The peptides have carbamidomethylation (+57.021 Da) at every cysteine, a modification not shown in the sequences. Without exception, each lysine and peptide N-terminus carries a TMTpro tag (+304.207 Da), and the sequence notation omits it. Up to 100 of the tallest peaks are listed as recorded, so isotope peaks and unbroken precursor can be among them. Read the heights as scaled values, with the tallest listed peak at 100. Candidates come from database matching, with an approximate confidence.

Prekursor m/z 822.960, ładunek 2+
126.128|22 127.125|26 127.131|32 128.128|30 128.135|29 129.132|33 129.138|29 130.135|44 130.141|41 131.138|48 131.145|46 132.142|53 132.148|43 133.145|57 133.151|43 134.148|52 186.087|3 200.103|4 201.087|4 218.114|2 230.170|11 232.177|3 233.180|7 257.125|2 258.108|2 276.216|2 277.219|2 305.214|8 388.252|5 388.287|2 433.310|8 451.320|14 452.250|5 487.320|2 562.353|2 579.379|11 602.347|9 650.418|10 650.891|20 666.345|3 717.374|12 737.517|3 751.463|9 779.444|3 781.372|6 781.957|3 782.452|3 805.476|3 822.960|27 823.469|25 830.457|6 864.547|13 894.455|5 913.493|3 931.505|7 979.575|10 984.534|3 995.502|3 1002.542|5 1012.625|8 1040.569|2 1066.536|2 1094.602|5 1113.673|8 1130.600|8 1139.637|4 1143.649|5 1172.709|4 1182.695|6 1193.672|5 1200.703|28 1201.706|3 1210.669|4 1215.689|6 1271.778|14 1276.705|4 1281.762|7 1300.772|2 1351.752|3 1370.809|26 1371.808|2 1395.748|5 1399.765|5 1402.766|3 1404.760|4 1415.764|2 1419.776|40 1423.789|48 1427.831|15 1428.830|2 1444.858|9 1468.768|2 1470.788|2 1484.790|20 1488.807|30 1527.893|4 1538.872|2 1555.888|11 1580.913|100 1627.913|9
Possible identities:
* M[Oxidation]VN[Deamidated]DLTAQK (confidence 90%)
Modifications: oxidation on M1 and deamidation on N3
Calculated monoisotopic mass: 1643.9050 Da
Bonds covered: 8 of 8
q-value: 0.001
Fragment assignments: 451.320 y1 +K, 579.379 y2 +Q, 650.418 y3 +A, 751.463 y4 +T, 864.547 y5 +L, 979.575 y6 +D, 1094.602 y7 +N[Deamidated], 1193.672 y8 +V, 452.250 b1 +M[Oxidation], 666.345 b3 +VN[Deamidated], 781.372 b4 +D, 894.455 b5 +L, 995.502 b6 +T, 1066.536 b7 +A, 433.310 y1-H2O, 562.353 y2-NH3, 487.320 b2-CH4SO, 602.347 b3-CH4SO, 717.374 b4-CH4SO, 830.457 b5-CH4SO, 931.505 b6-CH4SO, 1002.542 b7-CH4SO, 1130.600 b8-CH4SO, 822.960 p++, 305.214 intact tag, 126.128 tag reporter, 127.125 tag reporter, 127.131 tag reporter, 128.128 tag reporter, 128.135 tag reporter, 129.132 tag reporter, 129.138 tag reporter, 130.135 tag reporter, 130.141 tag reporter, 131.138 tag reporter, 131.145 tag reporter, 132.142 tag reporter, 132.148 tag reporter, 133.145 tag reporter, 133.151 tag reporter, 134.148 tag reporter, 823.469 p++ isotope

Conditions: Sample source (organism): Python bivittatus. The sample: material: heart ventricle tissue; mixed: pooled feeding timepoints (TMT multiplex). For digestion, trypsin was used. Tandem mass spectra were obtained on Q Exactive HF-X. Fragment m/z values are singly charged equivalents where a charge could be assigned, and as recorded otherwise.